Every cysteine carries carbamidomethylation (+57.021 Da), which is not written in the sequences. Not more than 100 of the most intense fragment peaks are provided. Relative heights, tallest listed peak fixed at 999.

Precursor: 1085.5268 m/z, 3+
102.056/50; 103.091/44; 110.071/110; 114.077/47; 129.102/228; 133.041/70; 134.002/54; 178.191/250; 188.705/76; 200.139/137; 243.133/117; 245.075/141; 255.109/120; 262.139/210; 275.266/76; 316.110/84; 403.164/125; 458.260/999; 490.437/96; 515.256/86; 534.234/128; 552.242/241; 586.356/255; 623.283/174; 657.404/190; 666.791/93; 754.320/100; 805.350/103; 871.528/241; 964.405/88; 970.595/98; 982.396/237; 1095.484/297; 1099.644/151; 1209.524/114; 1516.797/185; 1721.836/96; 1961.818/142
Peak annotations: {"102.056": "a1", "110.071": "imm(H)", "129.102": "y1-18", "133.041": "imm(C(cam))", "200.139": "internal AK", "243.133": "internal EL", "245.075": "b2", "262.139": "y2", "316.110": "b3", "403.164": "internal CLE", "458.260": "y4", "534.234": "b5-18", "552.242": "b5", "586.356": "y5", "623.283": "b6", "657.404": "y6", "754.320": "b7", "871.528": "y8", "964.405": "b9-18", "970.595": "y9", "982.396": "b9", "1095.484": "b10", "1099.644": "y10", "1209.524": "b11", "1516.797": "y14"}
Rank 1: EDAVHAMNNLNGTELEGSCLEVTLAKPVDK (very strong)
PTMs: only the fixed ones | Formula: C136H224N38O50S2 | Error: -0.3 ppm | Intensity explained: 79% | Cleavages seen: 16 of 29 | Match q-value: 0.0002

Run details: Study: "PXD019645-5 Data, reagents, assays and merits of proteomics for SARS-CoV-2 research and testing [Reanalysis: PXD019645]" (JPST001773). Enzyme used for proteolysis: trypsin. MS instrument: Orbitrap Fusion Lumos.